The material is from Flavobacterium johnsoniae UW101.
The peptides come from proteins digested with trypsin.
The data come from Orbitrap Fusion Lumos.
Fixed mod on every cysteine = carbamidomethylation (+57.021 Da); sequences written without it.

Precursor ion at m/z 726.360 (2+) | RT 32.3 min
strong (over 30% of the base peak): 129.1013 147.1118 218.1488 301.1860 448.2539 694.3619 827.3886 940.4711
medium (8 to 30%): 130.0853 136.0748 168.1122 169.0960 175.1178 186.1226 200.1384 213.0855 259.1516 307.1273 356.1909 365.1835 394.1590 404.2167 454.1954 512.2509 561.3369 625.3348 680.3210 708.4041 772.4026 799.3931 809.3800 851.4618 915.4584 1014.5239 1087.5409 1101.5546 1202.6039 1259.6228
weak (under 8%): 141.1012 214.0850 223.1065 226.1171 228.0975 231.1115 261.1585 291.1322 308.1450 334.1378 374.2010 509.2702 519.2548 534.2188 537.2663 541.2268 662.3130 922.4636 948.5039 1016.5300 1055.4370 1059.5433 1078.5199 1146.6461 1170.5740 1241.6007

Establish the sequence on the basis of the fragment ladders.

The neutral mass is 1450.705 Da for the 2+ precursor at m/z 726.360.

For the y series, read from the C-terminus and start from water plus a proton (19.018):
y1 147.1118: +128.0940 = K
y2 218.1488: +71.0370 = A
y3 365.1835: +147.0347 = M(+15.99)
y4 512.2509: +147.0674 = F
y5 625.3348: +113.0839 = L/I
y6 772.4026: +147.0678 = F
y7 915.4584: +143.0558 = E(+14.02)
y8 1078.5199: +163.0615 = Y
Subtracting the last y ion from MH+: 373.19 = an unresolved gap

Series: b; read from: N-terminus; start: a proton (1.007):
b2 186.1226: +185.1153 = tentatively G + K, order unknown
b4 374.2010: +188.0784 = tentatively G + M, or S + T, order unknown
b5 537.2663: +163.0653 = Y
b6 680.3210: +143.0547 = E(+14.02)
b7 827.3886: +147.0676 = F
b8 940.4711: +113.0825 = L/I
b9 1087.5409: +147.0698 = F
Subtract the last b ion from the whole peptide (MH+, less water): 346.16 = an unresolved gap

Combined: [185.1153 Da][188.0784 Da]YE[Methyl]FLFM[Oxidation]AK. These steps give only the mass of each gap. L = Leu or Ile.

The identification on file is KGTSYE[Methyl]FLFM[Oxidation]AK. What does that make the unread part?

- KG: calculated 185.116, observed 185.1153
- TS: calculated 188.080, observed 188.0784
Total: 1450.717 Da calculated, 1450.705 Da from the precursor.

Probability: 0.90
Interpreted peaks: 147.1118 y1, 218.1488 y2, 365.1835 y3, 512.2509 y4, 625.3348 y5, 772.4026 y6, 915.4584 y7, 1078.5199 y8, 662.3130 y11²⁺, 186.1226 b2, 374.2010 b4, 537.2663 b5, 680.3210 b6, 827.3886 b7, 940.4711 b8, 1087.5409 b9, 129.1013 y1-H2O, 130.0853 y1-NH3, 200.1384 y2-H2O, 301.1860 y3-CH4SO, 448.2539 y4-CH4SO, 561.3369 y5-CH4SO, 708.4041 y6-CH4SO, 851.4618 y7-CH4SO, 1014.5239 y8-CH4SO, 1101.5546 y9-CH4SO, 1202.6039 y10-CH4SO, 1259.6228 y11-CH4SO, 168.1122 b2-H2O, 169.0960 b2-NH3, 356.1909 b4-H2O, 519.2548 b5-H2O, 809.3800 b7-H2O, 922.4636 b8-H2O, 1170.5740 b10-CH4SO, 509.2702 a5, 799.3931 a7, 1059.5433 a9, 694.3619 parent-CH4SO²⁺, 261.1585 internal FL, 291.1322 internal E[Methyl]F, 307.1273 internal YE[Methyl], 394.1590 internal SYE[Methyl], 404.2167 internal E[Methyl]FL, 454.1954 internal YE[Methyl]F, 541.2268 internal SYE[Methyl]F, 136.0748 imm. Y